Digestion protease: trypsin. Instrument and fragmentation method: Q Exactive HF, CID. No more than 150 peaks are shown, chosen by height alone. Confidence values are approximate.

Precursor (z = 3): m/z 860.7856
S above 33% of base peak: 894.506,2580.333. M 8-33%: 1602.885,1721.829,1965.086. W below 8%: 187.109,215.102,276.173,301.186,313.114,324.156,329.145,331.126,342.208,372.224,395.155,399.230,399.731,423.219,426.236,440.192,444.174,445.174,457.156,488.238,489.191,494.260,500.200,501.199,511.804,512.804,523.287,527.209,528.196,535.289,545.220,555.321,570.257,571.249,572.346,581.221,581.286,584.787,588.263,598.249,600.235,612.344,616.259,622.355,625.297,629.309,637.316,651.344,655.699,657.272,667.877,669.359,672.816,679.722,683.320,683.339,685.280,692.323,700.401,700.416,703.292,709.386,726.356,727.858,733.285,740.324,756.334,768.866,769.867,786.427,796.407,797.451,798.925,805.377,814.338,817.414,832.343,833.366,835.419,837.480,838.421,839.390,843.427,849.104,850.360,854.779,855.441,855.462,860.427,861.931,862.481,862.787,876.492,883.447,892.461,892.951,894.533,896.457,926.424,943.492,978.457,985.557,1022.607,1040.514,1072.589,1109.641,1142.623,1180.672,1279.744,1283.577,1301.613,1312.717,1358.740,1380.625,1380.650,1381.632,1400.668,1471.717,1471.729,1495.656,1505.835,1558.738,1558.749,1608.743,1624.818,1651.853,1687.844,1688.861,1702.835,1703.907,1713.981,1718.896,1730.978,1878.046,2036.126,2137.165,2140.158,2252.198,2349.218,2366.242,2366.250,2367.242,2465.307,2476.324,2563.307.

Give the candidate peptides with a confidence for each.
1) DVNDTASFKPPEVASKPPGASLAGPK 0.99

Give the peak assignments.
187.109 a2; 215.102 b2; 276.173 internal FK; 301.186 y3; 313.114 internal NDT-H2O; 324.156 internal PPE; 329.145 b3; 331.126 internal NDT; 372.224 y4; 399.230 y9++; 426.236 internal PGASL; 444.174 b4; 445.174 b4 isotope; 494.260 internal PPEVA; 511.804 y11++; 523.287 internal PPGASL; 527.209 b5-H2O; 528.196 b5-NH3; 545.220 b5; 555.321 y12++; 572.346 y6; 588.263 a6; 598.249 b6-H2O; 616.259 b6; 685.280 b7-H2O; 692.323 b13-NH3++; 700.401 y8; 703.292 b7; 797.451 y9; 832.343 b8-H2O; 850.360 b8; 854.779 parent-H2O+++; 876.492 y10-H2O; 883.447 b17-H2O++; 894.506 y10; 978.457 b9; 1022.607 y11; 1109.641 y12; 1180.672 y13; 1279.744 y14; 1301.613 b12; 1400.668 b13; 1471.717 b14; 1505.835 y16; 1558.738 b15; 1602.885 y17; 1730.978 y18; 1878.046 y19; 1965.086 y20; 2036.126 y21; 2137.165 y22; 2252.198 y23; 2349.218 y24-NH3; 2366.242 y24; 2367.242 y24 isotope; 2465.307 y25; 2580.333 parent

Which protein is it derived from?
Tight junction protein 1 (Tjp1, P39447), residues 1283 to 1308.

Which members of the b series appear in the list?
b2, b3, b4, b5, b6, b7, b8, b9, b12, b13, b14 and b15.